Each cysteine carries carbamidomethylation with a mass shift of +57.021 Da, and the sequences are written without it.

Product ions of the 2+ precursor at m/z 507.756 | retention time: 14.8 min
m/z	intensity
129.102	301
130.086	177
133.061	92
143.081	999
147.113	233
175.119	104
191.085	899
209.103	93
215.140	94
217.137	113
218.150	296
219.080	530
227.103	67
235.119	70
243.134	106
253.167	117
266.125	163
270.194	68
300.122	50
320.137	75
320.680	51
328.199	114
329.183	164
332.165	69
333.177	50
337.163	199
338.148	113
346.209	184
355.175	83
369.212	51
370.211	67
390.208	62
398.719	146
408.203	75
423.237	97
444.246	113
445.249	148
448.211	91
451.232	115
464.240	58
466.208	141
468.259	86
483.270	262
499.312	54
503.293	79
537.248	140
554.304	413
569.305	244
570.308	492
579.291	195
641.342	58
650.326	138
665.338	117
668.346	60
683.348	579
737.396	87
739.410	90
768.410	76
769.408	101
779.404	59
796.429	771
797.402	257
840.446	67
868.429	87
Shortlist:
* SMLEAHQAK | 0.99
Formula: C42H71N13O14S
Cleavages seen: 8 of 8
Source protein: Stimulated by retinoic acid gene 6 protein-like (Stra6l, Q9DBN1)
Taxon: Mus musculus
Precursor neutral mass: 1013.497 Da
Order not shown by the fragments: none
Explained peaks: 129.102 y1-H2O | 130.086 y1-NH3 | 147.113 y1 | 191.085 a2 | 209.103 int AH | 215.140 int LE-CO | 218.150 y2 | 219.080 b2 | 243.134 int LE | 266.125 int HQ | 320.137 int EAH-H2O | 328.199 y3-H2O | 329.183 y3-NH3 | 332.165 b3 | 337.163 int AHQ | 338.148 int EAH | 346.209 y3 | 390.208 y7-NH3(2+) | 398.719 y7(2+) | 451.232 int LEAH | 464.240 y8(2+) | 466.208 int EAHQ | 483.270 y4 | 554.304 y5 | 665.338 y6-H2O | 683.348 y6 | 779.404 y7-NH3 | 796.429 y7

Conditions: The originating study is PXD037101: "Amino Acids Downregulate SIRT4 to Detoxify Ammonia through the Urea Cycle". This sample is of Mus musculus origin. The proteins had been digested by trypsin. The instrument was Orbitrap Fusion Lumos, and the fragmentation method was HCD.